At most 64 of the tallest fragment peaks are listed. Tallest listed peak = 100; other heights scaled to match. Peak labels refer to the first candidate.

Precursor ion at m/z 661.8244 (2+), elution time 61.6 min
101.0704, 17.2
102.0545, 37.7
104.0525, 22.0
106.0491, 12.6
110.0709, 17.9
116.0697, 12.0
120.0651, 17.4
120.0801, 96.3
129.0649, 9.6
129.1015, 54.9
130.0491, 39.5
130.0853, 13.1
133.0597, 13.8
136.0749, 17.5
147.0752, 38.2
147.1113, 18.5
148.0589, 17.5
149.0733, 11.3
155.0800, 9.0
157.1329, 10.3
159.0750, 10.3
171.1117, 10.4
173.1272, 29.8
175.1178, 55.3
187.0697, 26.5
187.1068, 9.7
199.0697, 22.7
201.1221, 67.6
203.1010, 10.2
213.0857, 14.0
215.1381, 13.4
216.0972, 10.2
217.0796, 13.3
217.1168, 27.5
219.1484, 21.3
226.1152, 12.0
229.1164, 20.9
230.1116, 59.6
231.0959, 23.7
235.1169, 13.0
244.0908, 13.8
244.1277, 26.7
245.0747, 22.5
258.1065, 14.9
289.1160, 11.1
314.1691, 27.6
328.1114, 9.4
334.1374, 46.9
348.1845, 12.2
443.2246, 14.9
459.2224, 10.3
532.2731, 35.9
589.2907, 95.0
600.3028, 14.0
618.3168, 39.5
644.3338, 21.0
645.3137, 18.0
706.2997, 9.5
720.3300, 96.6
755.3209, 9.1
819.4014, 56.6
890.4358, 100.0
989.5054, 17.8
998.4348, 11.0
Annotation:
- y10, 890.44
- y8, 720.33
- imm F, 120.08
- y7, 589.29
- y9, 819.40
- y1-H2O, 129.10
- b3, 334.14
- imm E, 102.05
- y6, 532.27
- b2, 187.07
- imm M, 104.05
- y1, 147.11
- y11, 989.51
- y1-NH3, 130.09
- y4, 348.18
- a2, 159.08
- y2-NH3, 187.11
First choice: GEFVAVMGPSGSGK 99%
Explained intensity: 44%; Cleavages seen: 9 of 13; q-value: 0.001; Measured neutral mass: 1321.634 Da

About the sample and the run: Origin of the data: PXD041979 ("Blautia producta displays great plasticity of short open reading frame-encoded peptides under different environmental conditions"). The sample material stems from Blautia producta ATCC 27340 = DSM 2950. These conditions combined YCFA or BHI medium, different pH values and supplements (yeast extract, short-chain fatty acids or LPS). Full proteomes and low-molecular-weight fractions (after acidic or basic depletion of large proteins) were analysed by bottom-up proteomics, and two conditions were also analysed by top-down proteomics. Recorded for this sample: strain: DSM 2950; genome: CP039126; material: cells; time: exponential phase; medium: YCFA; extract: low-molecular-weight fraction, basic depletion (ACN/TEAB). Proteins were subjected to digestion with trypsin. Ion dissociation was performed by HCD.